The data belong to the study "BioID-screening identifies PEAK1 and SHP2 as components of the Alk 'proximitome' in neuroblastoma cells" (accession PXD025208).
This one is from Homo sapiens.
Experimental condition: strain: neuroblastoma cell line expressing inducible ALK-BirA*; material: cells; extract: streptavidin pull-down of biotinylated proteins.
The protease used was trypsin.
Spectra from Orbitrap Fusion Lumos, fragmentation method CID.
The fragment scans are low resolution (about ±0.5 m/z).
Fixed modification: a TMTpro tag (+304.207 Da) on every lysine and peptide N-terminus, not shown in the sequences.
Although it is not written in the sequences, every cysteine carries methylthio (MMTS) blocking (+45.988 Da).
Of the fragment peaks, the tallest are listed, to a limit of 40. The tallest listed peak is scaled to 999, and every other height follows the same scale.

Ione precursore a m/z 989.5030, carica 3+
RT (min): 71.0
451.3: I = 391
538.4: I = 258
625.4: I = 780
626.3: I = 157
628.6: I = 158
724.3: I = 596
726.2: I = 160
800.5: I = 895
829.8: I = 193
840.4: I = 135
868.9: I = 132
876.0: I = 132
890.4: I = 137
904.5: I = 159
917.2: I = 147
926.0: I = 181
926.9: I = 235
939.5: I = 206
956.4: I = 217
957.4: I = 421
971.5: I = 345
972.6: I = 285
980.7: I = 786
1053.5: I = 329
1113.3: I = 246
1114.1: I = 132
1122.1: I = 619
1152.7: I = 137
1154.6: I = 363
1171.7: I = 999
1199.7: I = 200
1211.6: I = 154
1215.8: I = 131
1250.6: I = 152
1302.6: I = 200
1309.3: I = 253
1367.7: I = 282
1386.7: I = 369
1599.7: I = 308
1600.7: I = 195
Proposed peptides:
* TAQETSTMTMNVSQVDDVVSSK (90%)
Elemental formula: C110[13C]14H210N28[15N]4O46S2
Monoisotopic mass: 2965.4869 Da
Precursor mass error: +0.1 ppm
Matched intensity: 60%
Backbone bonds with an ion: 9 of 21
Source protein: Protein ELYS (AHCTF1, Q8WYP5)
Position in protein: 1717-1738
Measured neutral mass: 2965.487 Da
Annotated peaks:
451.3: I = 391 "y1"
538.4: I = 258 "y2"
625.4: I = 780 "y3"
626.3: I = 157 "y3+i"
628.6: I = 158 "?"
724.3: I = 596 "y4"
726.2: I = 160 "?"
800.5: I = 895 "b12^2"
829.8: I = 193 "?"
840.4: I = 135 "?"
868.9: I = 132 "?"
876.0: I = 132 "?"
890.4: I = 137 "?"
904.5: I = 159 "?"
917.2: I = 147 "?"
926.0: I = 181 "?"
926.9: I = 235 "?"
939.5: I = 206 "?"
956.4: I = 217 "?"
957.4: I = 421 "b15^2"
971.5: I = 345 "?"
972.6: I = 285 "?"
980.7: I = 786 "?"
1053.5: I = 329 "y7"
1113.3: I = 246 "b18-H2O^2"
1114.1: I = 132 "?"
1122.1: I = 619 "b18^2"
1152.7: I = 137 "y8"
1154.6: I = 363 "b8"
1171.7: I = 999 "b19^2"
1199.7: I = 200 "?"
1211.6: I = 154 "?"
1215.8: I = 131 "?"
1250.6: I = 152 "?"
1302.6: I = 200 "?"
1309.3: I = 253 "?"
1367.7: I = 282 "y10"
1386.7: I = 369 "b10"
1599.7: I = 308 "b12"
1600.7: I = 195 "b12+i"